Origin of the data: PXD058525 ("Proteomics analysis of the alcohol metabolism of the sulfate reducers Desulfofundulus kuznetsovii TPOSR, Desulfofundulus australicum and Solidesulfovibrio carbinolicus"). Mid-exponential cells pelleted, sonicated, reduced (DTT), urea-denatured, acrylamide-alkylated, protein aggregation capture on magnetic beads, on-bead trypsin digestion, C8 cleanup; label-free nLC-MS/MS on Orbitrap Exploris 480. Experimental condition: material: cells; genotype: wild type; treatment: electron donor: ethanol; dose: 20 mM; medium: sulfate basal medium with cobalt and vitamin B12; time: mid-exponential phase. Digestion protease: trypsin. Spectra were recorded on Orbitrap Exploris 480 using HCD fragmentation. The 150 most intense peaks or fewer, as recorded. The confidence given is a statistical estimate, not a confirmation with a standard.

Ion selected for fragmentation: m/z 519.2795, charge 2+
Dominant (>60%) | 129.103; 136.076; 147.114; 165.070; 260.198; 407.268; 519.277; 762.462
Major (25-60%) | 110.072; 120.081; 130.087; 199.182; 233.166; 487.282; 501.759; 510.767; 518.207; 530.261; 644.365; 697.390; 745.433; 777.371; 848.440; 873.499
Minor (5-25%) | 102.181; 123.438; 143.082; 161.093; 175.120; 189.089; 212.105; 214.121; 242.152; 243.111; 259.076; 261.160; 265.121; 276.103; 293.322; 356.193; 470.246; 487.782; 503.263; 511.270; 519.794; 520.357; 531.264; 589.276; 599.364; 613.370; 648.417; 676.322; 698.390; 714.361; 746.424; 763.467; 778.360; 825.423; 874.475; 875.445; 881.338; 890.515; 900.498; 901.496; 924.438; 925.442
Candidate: M(+15.99)QNQLFLK - confident, 99%
Monoisotopic mass: 1036.5376 Da
Share of listed intensity explained: 48%
Cleavages seen: 6 of 7
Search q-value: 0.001
From protein: Peptide chain release factor 3 (prfC, A0A4P6HGU9)
Observed mass: 1036.544 Da
Order not shown by the fragments: Q4-L5
Peaks accounted for: 147.114 -> y1, 260.198 -> y2, 407.268 -> y3, 648.417 -> y5, 762.462 -> y6, 890.515 -> y7, 276.103 -> b2, 778.360 -> b6, 129.103 -> y1-H2O, 130.087 -> y1-NH3, 745.433 -> y6-NH3, 212.105 -> b2-CH4SO, 259.076 -> b2-NH3, 714.361 -> b6-CH4SO, 487.282 -> precursor-CH4SO++, 510.767 -> precursor-NH3++, 519.277 -> precursor++, 356.193 -> internal NQL, 503.263 -> internal NQLF, 120.081 -> immonium F, 487.782 -> precursor-CH4SO++ iso1, 511.270 -> precursor-NH3++ iso1, 763.467 -> y6 iso1